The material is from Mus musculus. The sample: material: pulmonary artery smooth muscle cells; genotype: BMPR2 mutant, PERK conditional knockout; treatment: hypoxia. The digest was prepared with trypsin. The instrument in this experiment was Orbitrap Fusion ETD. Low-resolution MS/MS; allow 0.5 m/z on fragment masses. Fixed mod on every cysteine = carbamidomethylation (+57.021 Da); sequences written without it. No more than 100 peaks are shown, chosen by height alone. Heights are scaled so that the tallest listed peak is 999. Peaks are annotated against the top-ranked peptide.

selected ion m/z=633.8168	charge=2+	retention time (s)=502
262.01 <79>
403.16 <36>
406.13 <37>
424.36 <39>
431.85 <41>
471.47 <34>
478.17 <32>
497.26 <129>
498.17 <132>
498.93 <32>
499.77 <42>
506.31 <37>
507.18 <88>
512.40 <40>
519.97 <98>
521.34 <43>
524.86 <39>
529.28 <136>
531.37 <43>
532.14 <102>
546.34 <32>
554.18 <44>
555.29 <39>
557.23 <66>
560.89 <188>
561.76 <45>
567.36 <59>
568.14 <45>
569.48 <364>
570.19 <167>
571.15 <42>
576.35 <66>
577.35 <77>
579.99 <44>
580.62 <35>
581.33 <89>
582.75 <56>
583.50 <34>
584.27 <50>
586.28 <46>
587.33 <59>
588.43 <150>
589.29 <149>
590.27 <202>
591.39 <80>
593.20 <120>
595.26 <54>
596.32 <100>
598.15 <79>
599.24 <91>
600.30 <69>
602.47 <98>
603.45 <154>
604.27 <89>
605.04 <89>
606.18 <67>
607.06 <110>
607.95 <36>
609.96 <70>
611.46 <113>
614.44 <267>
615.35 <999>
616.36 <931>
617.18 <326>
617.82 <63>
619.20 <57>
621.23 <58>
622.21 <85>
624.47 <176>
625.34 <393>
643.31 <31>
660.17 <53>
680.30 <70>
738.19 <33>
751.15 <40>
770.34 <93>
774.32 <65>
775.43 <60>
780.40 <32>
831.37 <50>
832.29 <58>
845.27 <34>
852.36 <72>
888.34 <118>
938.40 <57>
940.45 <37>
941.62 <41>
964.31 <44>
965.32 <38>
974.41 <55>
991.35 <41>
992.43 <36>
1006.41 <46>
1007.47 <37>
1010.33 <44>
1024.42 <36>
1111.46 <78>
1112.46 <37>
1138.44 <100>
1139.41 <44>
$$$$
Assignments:
mz,ion
529.28,y4
643.31,y5
774.32,y6
1024.42,y8
1138.44,y9
569.48,y9 2+
738.19,b6
964.31,b8
1006.41,y8-H2O
560.89,b9 2+ or y9-H2O 2+
1139.41,y9 isotope
Shortlist:
#1 KNSYMNPERK, probability 90%
Elemental formula: C53H87N17O17S
Calculated mass: 1265.6187 Da
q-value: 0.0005
Protein match: Neprilysin (Mme, Q61391)
Position in protein: 737-746
Organism: Mus musculus
Observed mass: 1265.619 Da